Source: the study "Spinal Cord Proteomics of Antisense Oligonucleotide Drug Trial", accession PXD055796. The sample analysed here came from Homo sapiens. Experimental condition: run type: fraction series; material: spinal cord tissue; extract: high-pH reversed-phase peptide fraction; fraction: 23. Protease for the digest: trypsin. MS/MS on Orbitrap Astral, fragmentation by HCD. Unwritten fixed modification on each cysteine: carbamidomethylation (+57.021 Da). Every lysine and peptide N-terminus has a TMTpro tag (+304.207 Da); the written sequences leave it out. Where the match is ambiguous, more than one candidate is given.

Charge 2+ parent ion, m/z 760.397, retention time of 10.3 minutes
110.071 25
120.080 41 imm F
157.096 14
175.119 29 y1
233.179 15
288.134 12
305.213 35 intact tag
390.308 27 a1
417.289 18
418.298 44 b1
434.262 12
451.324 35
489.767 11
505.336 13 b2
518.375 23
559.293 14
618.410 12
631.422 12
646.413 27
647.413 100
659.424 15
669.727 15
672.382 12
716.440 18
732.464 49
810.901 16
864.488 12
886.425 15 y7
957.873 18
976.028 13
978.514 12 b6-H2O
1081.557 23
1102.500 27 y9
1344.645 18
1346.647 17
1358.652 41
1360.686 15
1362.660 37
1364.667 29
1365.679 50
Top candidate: ISEQFSAMFR
P(correct): 0.90
Close rivals: n/a
Mods: only the fixed ones
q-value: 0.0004
Protein: Tubulin beta-6 chain (TUBB6, Q9BUF5)
Observed mass: 1518.779 Da
Order not shown by the fragments: Q4-F9